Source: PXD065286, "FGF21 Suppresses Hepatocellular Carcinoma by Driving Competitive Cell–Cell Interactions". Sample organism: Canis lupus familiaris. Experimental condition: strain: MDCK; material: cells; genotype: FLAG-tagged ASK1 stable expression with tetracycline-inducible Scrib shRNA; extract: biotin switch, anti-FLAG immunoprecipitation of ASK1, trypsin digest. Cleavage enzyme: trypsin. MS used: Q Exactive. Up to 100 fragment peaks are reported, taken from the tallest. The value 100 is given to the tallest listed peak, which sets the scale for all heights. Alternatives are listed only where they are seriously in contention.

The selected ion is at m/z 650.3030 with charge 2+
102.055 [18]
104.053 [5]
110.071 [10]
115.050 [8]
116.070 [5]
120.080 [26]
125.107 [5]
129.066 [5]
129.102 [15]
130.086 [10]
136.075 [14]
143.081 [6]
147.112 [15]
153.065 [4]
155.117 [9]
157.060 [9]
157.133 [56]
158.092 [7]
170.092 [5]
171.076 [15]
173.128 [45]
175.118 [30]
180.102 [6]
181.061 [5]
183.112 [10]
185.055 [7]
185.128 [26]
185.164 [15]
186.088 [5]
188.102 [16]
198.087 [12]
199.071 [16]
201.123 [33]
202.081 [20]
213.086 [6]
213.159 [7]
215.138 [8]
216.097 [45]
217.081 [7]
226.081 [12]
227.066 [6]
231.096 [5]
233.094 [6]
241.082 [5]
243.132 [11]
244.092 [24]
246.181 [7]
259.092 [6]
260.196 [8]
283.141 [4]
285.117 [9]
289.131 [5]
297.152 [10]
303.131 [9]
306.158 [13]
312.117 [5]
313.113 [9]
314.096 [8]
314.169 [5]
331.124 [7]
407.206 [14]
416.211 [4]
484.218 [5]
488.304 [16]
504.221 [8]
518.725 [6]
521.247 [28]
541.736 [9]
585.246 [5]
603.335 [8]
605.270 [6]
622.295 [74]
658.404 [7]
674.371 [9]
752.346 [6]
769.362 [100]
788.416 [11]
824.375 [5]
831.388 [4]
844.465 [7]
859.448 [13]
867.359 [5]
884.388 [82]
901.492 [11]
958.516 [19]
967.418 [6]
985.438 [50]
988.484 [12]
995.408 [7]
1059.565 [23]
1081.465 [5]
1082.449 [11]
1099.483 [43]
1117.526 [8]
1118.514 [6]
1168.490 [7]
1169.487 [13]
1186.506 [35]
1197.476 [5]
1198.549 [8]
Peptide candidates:
- LSNTDFTNTMR: 99%
Formula: C53H86N16O20S | Precursor error: -0.8 ppm | Cleavages seen: 10 of 10 | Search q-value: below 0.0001
Annotated peaks: {"769.36": "y6", "884.39": "y7", "622.30": "y5", "985.44": "y8", "173.13": "a2", "216.10": "internal NT", "1099.48": "y9", "1186.51": "y10", "201.12": "b2", "175.12": "y1", "521.25": "y4", "120.08": "F immonium", "202.08": "internal SN", "199.07": "internal TD-H2O", "188.10": "internal NT-CO", "407.21": "y3", "1169.49": "y10-NH3", "306.16": "y2", "198.09": "internal NT-H2O", "1082.45": "y9-NH3", "183.11": "b2-H2O", "297.15": "b3-H2O", "541.74": "y9-NH3²⁺", "303.13": "internal SNT", "285.12": "internal SNT-H2O", "313.11": "internal NTD-H2O", "504.22": "y4-NH3", "331.12": "internal NTD", "217.08": "internal TD", "158.09": "y1-NH3", "1168.49": "y10-H2O", "605.27": "y5-NH3", "233.09": "internal TM", "967.42": "y8-H2O", "484.22": "y8-H2O²⁺", "289.13": "y2-NH3", "104.05": "M immonium", "867.36": "y7-NH3", "1081.47": "y9-H2O", "585.25": "y10-NH3²⁺", "416.21": "b4"}